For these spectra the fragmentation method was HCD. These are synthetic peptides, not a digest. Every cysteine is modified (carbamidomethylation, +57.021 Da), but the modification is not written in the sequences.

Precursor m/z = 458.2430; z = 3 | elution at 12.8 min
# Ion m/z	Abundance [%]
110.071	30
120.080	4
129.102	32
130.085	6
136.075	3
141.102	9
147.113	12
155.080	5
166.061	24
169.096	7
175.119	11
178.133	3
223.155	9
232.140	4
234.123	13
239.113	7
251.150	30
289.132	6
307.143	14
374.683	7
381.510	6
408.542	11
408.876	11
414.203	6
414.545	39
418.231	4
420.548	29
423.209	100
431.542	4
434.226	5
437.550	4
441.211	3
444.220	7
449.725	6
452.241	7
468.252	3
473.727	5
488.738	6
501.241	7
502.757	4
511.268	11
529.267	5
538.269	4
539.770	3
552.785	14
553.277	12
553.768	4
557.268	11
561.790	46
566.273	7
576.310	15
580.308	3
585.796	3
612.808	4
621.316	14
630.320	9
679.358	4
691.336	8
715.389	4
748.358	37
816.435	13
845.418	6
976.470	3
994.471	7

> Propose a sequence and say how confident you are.
#1 IHTGERPFKCK: 99%

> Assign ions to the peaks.
imm. H	110.071
imm. F	120.080
y1-H2O	129.102
y1-NH3	130.085
y1	147.113
a2	223.155
b2	251.150
y2-H2O	289.132
y2	307.143
y6^2+	418.231
y10^3+	420.548
internal TGER	444.220
precursor-H2O^3+	452.241
y8-NH3^2+	502.757
y8^2+	511.268
y9-H2O^2+	552.785
y9-NH3^2+	553.277
y9^2+	561.790
y10-H2O^2+	621.316
y10^2+	630.320
y5	679.358